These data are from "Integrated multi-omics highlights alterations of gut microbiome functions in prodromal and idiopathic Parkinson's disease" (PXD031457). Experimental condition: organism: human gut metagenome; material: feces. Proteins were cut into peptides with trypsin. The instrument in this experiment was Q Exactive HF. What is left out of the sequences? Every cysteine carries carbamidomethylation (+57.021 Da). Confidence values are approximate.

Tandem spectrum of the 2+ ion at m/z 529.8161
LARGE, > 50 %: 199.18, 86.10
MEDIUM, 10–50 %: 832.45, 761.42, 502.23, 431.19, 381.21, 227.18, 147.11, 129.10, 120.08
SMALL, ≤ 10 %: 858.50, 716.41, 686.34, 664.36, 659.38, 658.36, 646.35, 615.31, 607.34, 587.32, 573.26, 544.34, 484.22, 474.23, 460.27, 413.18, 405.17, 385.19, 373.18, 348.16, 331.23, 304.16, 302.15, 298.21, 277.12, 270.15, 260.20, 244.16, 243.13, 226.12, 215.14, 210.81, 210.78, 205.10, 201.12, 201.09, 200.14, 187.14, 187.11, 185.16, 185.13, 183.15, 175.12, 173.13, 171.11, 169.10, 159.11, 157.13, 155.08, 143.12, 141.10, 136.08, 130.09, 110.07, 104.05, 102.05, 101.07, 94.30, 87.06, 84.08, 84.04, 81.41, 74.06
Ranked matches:
- LLAPGFEAIK, 0.99
Elemental formula: C51H83N11O13
Monoisotopic mass: 1057.6172 Da
Precursor mass error: +0.4 ppm
Observed mass: 1057.618 Da
Order not shown by the fragments: none
Annotated peaks: 86.10 L/I immonium, 199.18 a2, 227.18 b2, 381.21 y7++, 761.42 y7, 502.23 internal-PGFEA, 129.10 y1-H2O, 147.11 y1, 120.08 F immonium, 832.45 y8, 431.19 internal-PGFE, 664.36 y6, 84.08 K-NH3 immonium, 302.15 internal-PGF, 130.09 y1-NH3, 615.31 internal-PGFEAI, 331.23 y3, 155.08 internal-PG, 260.20 y2, 157.13 internal-LA-CO, 141.10 internal-AP-CO, 102.05 E immonium, 460.27 y4, 405.17 internal-GFEA, 169.10 internal-AP, 185.13 internal-LA, 348.16 internal-FEA, 84.04 E-H2O immonium, 607.34 y5, 646.35 y6-H2O, 298.21 b3, 205.10 internal-GF, 201.09 internal-EA, 277.12 internal-FE, 226.12 internal-APG